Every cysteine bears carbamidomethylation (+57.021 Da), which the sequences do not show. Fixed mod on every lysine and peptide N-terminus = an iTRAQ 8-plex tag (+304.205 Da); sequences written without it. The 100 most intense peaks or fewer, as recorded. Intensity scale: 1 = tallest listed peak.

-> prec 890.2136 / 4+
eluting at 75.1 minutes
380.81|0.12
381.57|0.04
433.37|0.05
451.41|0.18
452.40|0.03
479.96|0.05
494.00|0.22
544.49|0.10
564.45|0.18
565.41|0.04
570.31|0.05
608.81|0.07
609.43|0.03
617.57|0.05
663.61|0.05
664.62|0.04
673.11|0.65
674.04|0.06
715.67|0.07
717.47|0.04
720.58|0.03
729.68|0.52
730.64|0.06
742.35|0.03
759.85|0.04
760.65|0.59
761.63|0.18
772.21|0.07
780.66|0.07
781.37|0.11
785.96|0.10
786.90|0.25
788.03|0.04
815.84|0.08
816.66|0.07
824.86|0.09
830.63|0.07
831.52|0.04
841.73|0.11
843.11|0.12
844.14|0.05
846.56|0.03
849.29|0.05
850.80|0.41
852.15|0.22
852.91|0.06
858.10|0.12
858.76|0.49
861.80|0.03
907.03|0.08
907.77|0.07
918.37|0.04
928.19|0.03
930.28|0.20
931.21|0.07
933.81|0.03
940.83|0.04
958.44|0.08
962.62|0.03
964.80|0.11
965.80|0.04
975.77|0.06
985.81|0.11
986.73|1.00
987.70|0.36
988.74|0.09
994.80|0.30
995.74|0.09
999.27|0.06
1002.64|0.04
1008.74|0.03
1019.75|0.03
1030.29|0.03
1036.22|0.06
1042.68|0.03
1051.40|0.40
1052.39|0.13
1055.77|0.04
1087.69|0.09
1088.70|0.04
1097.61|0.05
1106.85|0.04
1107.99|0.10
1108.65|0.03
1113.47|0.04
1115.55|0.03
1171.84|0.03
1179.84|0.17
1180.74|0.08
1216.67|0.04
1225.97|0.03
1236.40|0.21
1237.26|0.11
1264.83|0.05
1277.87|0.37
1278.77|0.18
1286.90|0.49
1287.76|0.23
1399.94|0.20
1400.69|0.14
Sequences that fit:
1. QHFIQEEQILEIDCTM(+15.99)LTPEPVLK and a sodium ion in place of a proton (+21.982 Da), position not fixed by the fragments, 0.90
Protein: Glycine--tRNA ligase (Gars1, Q5I0G4)
Protein positions: 156-179
Measured neutral mass: 3556.825 Da
Ions assigned: 451.41: y1 +K | 564.45: y2 +L | 663.61: y3 +V | 760.65: y4 +P | 380.81: y4^2+ | 986.73: y6 +PE | 494.00: y6^2+ | 930.28: y13^2+ | 994.80: y14^2+ +E | 1051.40: y15^2+ +L | 1107.99: y16^2+ +I | 1171.84: y17^2+ +Q | 570.31: b2 +QH | 717.47: b3 +F | 830.63: b4 +I | 958.44: b5 +Q | 1216.67: b7 +EE | 673.11: b8^2+ +Q | 729.68: b9^2+ +I | 785.96: b10^2+ +L | 850.80: b11^2+ +E | 907.03: b12^2+ +I | 975.77: b13^2+ +D(+21.98) | 1055.77: b14^2+ +C | 1179.84: b16^2+ +TM(+15.99) | 1286.90: b18^2+ +LT | 1399.94: b20^2+ +PE | 985.81: y14-H2O^2+ | 1277.87: b18-H2O^2+ | 544.49: b6^2+ or y7^2+ | 1087.69: y7 or b6 | 1236.40: y18^2+ or b17^2+ | 452.40: y1 13C | 565.41: y2 13C | 761.63: y4 13C | 831.52: b4 13C | 987.70: y6 13C

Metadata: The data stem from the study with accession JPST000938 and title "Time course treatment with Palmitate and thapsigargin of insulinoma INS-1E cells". The sample originates from Rattus rattus. Recorded for this sample: material: INS-1E insulinoma cells; strain: INS-1E. Enzyme used for proteolysis: trypsin. The spectra come from LTQ Orbitrap Velos, and fragmentation was by CID. Fragment m/z values are accurate only to about 0.5.